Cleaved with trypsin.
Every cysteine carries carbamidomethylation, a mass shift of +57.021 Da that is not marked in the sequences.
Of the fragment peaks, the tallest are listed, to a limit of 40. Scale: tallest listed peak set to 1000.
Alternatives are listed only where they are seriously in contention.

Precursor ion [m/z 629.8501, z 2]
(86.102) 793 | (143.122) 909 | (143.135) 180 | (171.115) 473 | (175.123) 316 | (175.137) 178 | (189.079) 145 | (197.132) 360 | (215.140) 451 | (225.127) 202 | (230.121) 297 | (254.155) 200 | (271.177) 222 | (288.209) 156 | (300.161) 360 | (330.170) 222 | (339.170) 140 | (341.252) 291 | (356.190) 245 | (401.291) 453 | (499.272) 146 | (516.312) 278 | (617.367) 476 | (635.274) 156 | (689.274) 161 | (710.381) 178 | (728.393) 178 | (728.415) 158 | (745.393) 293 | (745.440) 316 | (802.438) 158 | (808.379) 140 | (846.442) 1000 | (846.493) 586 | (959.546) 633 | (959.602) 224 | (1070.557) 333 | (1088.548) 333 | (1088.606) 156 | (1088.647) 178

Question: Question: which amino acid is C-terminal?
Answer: R, that is, arginine.

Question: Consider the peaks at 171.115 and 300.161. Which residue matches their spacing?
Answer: The difference is 129.046, which corresponds to glutamate (E), residue mass 129.043.

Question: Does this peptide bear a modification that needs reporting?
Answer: No modifications to list.

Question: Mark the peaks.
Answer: 175.123 y1+ +R | 288.209 y2+ +I | 401.291 y3+ +L | 516.312 y4+ +D | 617.367 y5+ +T | 745.440 y6+ +Q | 846.493 y7+ +T | 959.546 y8+ +L | 1088.606 y9+ +E | 171.115 b2+ +GI | 300.161 b3+ +E | 271.177 y2-NH3+ | 499.272 y4-NH3+ | 728.393 y6-NH3+ | 1070.557 y9-H2O+ | 143.122 a2+ | 197.132 internal-LT-H2O | 215.140 internal-LT | 230.121 internal-TQ | 330.170 internal-TDL

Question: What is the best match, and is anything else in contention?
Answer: GIELTQTDLIR
How sure: 0.99
Competing matches: none close

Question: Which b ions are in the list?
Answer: b2 and b3.

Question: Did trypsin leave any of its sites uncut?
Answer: No site was missed.